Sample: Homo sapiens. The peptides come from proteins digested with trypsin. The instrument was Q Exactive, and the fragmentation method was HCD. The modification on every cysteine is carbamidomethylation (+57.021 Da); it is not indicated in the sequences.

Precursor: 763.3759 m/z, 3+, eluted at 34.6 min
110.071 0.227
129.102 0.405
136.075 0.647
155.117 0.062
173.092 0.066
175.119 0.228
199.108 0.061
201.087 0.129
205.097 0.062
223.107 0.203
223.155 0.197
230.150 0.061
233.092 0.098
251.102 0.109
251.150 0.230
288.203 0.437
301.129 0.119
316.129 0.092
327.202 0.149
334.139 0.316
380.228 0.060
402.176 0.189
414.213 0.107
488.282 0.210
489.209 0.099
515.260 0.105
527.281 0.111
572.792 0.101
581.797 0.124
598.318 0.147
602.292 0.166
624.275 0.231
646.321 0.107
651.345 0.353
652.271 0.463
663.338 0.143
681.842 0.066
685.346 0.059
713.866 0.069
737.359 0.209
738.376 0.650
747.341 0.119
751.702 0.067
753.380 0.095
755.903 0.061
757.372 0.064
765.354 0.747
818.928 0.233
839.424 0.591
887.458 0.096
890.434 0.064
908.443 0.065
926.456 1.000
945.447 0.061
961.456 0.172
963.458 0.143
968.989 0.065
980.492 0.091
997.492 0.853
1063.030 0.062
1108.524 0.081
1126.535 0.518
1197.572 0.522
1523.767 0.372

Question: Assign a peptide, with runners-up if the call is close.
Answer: YSTYHIPTKAEASTSYAELR (prob. 99%)

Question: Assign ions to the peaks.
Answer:
ion	m/z
Imm-H	110.07
Imm-Y	136.08
int AE-CO	173.09
y1	175.12
int PT	199.11
int AE	201.09
a2	223.11
int HI-CO	223.16
int TK	230.15
b2-H2O	233.09
b2	251.10
int HI	251.15
y2	288.20
int YH	301.13
int PTK	327.20
b3-H2O	334.14
int TYH	402.18
int YHI	414.21
y4	488.28
int STYH	489.21
int TYHI	515.26
int PTKAE	527.28
b10-H2O++	572.79
b10++	581.80
int PTKAEA	598.32
a5	624.28
b11++	646.32
y5	651.35
b5	652.27
y12++	663.34
b12++	681.84
y13++	713.87
a6	737.36
y6	738.38
b6-H2O	747.34
y14-H2O++	753.38
precursor-H2O+++	757.37
b6	765.35
y15++	818.93
y7	839.42
y16++	887.46
y8-H2O	908.44
y8	926.46
b8-H2O	945.45
b8	963.46
y17++	968.99
y9	997.49
y19++	1063.03
y10-H2O	1108.52
y10	1126.54
y11	1197.57
y14	1523.77

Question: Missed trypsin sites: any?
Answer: Count: 1. Location: after K9.

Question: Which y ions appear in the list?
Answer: y1, y2, y4, y5, y6, y7, y8, y9, y10, y11, y12, y13, y14, y15, y16, y17 and y19.

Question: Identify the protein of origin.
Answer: Titin (TTN, Q8WZ42), residues 33087 to 33106.

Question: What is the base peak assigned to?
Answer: m/z 926.456 corresponds to y8, i.e. the last 8 residues (STSYAELR), charge 1+.